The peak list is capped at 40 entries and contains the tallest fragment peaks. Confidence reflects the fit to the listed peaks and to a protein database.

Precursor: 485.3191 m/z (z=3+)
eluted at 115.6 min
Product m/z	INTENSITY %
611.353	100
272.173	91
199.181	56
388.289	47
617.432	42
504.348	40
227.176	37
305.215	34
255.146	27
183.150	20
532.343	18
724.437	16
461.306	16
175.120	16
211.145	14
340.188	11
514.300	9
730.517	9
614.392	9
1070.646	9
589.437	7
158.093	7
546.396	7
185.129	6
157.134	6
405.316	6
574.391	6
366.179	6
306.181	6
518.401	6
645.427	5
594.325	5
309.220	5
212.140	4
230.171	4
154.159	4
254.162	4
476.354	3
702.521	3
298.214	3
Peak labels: 157.134 = internal-LA-CO | 158.093 = y1-NH3 | 175.120 = y1 | 183.150 = internal-LP-CO | 185.129 = internal-LA | 199.181 = a2 | 211.145 = internal-LP | 227.176 = b2 | 254.162 = y2-H2O | 255.146 = y2-NH3 | 272.173 = y2 | 298.214 = b3 | 305.215 = whole tag | 306.181 = y5++ | 340.188 = internal-PIE | 476.354 = internal-AK[TMTpro]-CO | 504.348 = internal-AK[TMTpro] | 514.300 = y4 | 518.401 = internal-K[TMTpro]L-CO | 546.396 = internal-K[TMTpro]L | 594.325 = y5-NH3 | 611.353 = y5 | 614.392 = y8++ | 617.432 = internal-LAK[TMTpro] | 702.521 = a4 | 724.437 = y6 | 730.517 = b4
Call: ILAK[TMTpro]LPIEPR - 99%
Modifications: a TMTpro tag on K4; Matched intensity: 81%; Source protein: ATP-dependent RNA helicase A (Dhx9, O70133); Position in protein: 856-865; Organism: Mus musculus; Order not shown by the fragments: I7-E8

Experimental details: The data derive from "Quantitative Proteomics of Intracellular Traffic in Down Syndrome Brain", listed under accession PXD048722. Sampled organism(s): Mus musculus. Sample details: strain: Ts65Dn x B6C3F1 offspring; material: cerebral cortex synaptic fraction; extract: Triton-insoluble synaptic fraction. enzyme=trypsin. Recorded on Orbitrap Fusion.